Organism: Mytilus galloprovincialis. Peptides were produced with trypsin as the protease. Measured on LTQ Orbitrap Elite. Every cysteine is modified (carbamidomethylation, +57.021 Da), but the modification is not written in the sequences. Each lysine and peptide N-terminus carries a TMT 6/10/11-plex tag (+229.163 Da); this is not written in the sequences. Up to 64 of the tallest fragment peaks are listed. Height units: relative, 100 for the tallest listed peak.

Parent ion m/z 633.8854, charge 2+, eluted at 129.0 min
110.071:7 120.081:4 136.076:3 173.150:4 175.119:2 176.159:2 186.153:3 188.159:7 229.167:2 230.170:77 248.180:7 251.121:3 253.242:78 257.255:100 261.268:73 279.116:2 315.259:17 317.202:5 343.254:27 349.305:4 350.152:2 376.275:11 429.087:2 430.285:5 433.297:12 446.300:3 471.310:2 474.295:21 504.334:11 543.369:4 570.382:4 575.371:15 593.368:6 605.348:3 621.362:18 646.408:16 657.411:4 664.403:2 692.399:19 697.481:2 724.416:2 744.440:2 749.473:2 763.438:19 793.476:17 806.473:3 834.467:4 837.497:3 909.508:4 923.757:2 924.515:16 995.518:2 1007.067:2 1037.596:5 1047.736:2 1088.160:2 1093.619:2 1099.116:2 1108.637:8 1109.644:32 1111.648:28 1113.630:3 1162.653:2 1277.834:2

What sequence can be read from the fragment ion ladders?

The 2+ precursor ion, m/z 633.8854, has neutral mass 1265.756 Da.

y series, read from the C-terminus, beginning at water plus a proton (19.018):
y1 376.275: +357.257 = K(+229.16)
y2 433.297: +57.022 = G
y3 504.334: +71.037 = A
y4 575.371: +71.037 = A
y5 646.408: +71.037 = A
y6 793.476: +147.068 = F
y7 924.515: +131.039 = M
Beyond the last y ion, up to the whole peptide (MH+): 342.25 = L/I with the terminal +229.16

Starting from a proton (1.007), the b series reads from the N-terminus:
b1 343.254: +342.247 = L/I with the terminal +229.16
b2 474.295: +131.041 = M
b3 621.362: +147.067 = F
b4 692.399: +71.037 = A
b5 763.438: +71.039 = A
b6 834.467: +71.029 = A
Last b ion to MH+ minus water: 414.29 = possibly G + K(+229.16)

The sequence assigned to this spectrum is LMFAAAGK, and its computed mass is 1265.757 Da. The mass differences alone cannot distinguish L from I.

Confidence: 99%
Labelled peaks: [(230.170, "intact tag"), (343.254, "b1"), (474.295, "b2"), (692.399, "b4"), (763.438, "b5"), (621.362, "b3"), (315.259, "a1"), (793.476, "y6"), (924.515, "y7"), (646.408, "y5"), (575.371, "y4"), (433.297, "y2"), (504.334, "y3"), (376.275, "y1"), (593.368, "a3"), (834.467, "b6"), (120.081, "imm. F"), (446.300, "a2"), (806.473, "a6"), (664.403, "a4"), (350.152, "internal MFA")]